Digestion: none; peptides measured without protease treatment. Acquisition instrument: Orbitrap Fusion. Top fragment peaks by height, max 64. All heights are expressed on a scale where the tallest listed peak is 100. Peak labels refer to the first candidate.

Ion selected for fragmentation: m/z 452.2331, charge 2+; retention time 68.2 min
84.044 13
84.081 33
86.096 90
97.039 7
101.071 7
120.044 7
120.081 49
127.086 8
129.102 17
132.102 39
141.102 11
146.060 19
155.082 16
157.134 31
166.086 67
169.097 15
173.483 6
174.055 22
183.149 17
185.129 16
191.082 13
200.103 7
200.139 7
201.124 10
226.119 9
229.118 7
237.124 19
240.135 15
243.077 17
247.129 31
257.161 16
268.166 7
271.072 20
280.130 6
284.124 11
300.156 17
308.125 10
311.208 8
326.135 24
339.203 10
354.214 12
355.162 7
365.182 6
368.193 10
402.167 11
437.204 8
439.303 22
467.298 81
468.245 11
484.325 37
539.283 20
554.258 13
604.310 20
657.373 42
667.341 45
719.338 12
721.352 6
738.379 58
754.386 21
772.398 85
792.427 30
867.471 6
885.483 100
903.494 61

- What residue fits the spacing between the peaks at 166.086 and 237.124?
  Gap 71.038: alanine (A), residue mass 71.037.

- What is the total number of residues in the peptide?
  9 amino acid residues.

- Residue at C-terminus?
  Phenylalanine (F).

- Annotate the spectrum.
  84.044 (immonium Q-NH3); 86.096 (immonium L/I); 101.071 (immonium Q); 120.081 (immonium F); 157.134 (a2); 166.086 (y1); 185.129 (b2); 237.124 (y2); 240.135 (internal-PAA); 284.124 (internal-DPA); 300.156 (b3); 355.162 (internal-DPAA); 365.182 (y3); 368.193 (internal-PAAQ); 468.245 (b5); 539.283 (b6); 604.310 (y6); 667.341 (b7); 719.338 (y7); 721.352 (b8-NH3); 738.379 (b8)

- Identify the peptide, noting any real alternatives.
  ALDPAAQAF (near certain)

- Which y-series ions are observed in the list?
  y1, y2, y3, y6 and y7.

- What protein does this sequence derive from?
  Protein phosphatase 1 regulatory subunit 15B (PPP1R15B, Q5SWA1), residues 166 to 174.